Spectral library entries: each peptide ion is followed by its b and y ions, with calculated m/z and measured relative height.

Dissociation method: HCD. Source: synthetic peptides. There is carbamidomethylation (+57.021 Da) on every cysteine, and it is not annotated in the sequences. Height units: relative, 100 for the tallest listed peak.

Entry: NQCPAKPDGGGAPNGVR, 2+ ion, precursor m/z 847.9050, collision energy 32
pic 175.119 / 16 y1, pic 243.109 / 75 b2, pic 331.209 / 69 y3
pic 403.139 / 70 b3, pic 542.305 / 6 y5, pic 562.794 / 4 y12++
pic 571.229 / 6 b5, pic 646.839 / 11 y14++, pic 699.324 / 7 b6
pic 726.854 / 11 y15++, pic 784.406 / 29 y9, pic 796.377 / 8 b7
pic 899.433 / 8 y10, pic 911.404 / 12 b8, pic 996.486 / 100 y11
pic 1124.581 / 8 y12, pic 1153.505 / 7 b12, pic 1195.618 / 6 y13
pic 1292.671 / 32 y14, pic 1452.701 / 6 y15

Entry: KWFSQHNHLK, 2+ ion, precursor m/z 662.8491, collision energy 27
pic 147.113 / 10 y1, pic 260.197 / 21 y2, pic 315.182 / 16 b2
pic 397.256 / 16 y3, pic 462.250 / 10 b3, pic 505.762 / 9 y8++
pic 511.299 / 11 y4, pic 533.254 / 29 b8++, pic 589.796 / 85 b9++
pic 598.802 / 100 y9++, pic 648.358 / 19 y5, pic 776.416 / 7 y6
pic 814.399 / 8 b6, pic 863.448 / 41 y7, pic 1010.517 / 90 y8
pic 1065.501 / 12 b8, pic 1178.585 / 8 b9, pic 1196.596 / 25 y9

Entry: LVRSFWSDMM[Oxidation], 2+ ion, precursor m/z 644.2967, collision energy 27
pic 166.053 / 85 y1, pic 213.160 / 3 b2, pic 297.094 / 47 y2
pic 369.261 / 9 b3, pic 395.224 / 3 b6++, pic 412.121 / 10 y3
pic 438.740 / 1 b7++, pic 456.293 / 3 b4, pic 496.253 / 11 b8++
pic 499.153 / 16 y4, pic 561.774 / 3 b9++, pic 685.232 / 8 y5
pic 789.441 / 46 b6, pic 832.300 / 1 y6, pic 876.473 / 24 b7
pic 919.332 / 1 y7, pic 991.500 / 100 b8, pic 1075.434 / 11 y8
pic 1122.540 / 65 b9, pic 1174.502 / 2 y9

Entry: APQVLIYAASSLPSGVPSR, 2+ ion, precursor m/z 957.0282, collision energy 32
pic 169.097 / 4 b2, pic 175.119 / 5 y1, pic 297.156 / 19 b3
pic 359.204 / 33 y3, pic 396.224 / 39 b4, pic 458.272 / 2 y4
pic 509.308 / 36 b5, pic 515.294 / 4 y5, pic 602.326 / 3 y6
pic 622.392 / 18 b6, pic 699.378 / 44 y7, pic 785.456 / 8 b7
pic 812.462 / 14 y8, pic 856.493 / 7 b8, pic 899.495 / 16 y9
pic 927.530 / 4 b9, pic 986.527 / 31 y10, pic 1057.564 / 46 y11
pic 1128.601 / 54 y12, pic 1291.664 / 100 y13, pic 1404.748 / 47 y14
pic 1517.832 / 31 y15, pic 1616.901 / 9 y16, pic 1744.959 / 3 y17

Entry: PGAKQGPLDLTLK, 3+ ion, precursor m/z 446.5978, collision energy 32
pic 147.113 / 94 y1, pic 155.081 / 42 b2, pic 177.610 / 1 b4++
pic 226.119 / 29 b3, pic 241.640 / 6 b5++, pic 260.197 / 50 y2
pic 270.150 / 8 b6++, pic 318.677 / 6 b7++, pic 354.214 / 26 b4
pic 375.219 / 7 b8++, pic 400.250 / 33 y7++, pic 428.761 / 2 y8++
pic 432.732 / 80 b9++, pic 474.329 / 59 y4, pic 482.272 / 13 b5
pic 489.274 / 19 b10++, pic 539.294 / 25 b6, pic 539.798 / 10 b11++
pic 556.837 / 30 y10++, pic 589.356 / 82 y5, pic 592.356 / 13 y11++
pic 596.340 / 2 b12++, pic 620.867 / 67 y12++, pic 636.346 / 2 b7
pic 702.440 / 55 y6, pic 749.430 / 9 b8, pic 799.492 / 48 y7
pic 856.514 / 100 y8, pic 864.457 / 22 b9, pic 977.541 / 6 b10
pic 984.572 / 25 y9, pic 1078.589 / 10 b11, pic 1112.667 / 2 y10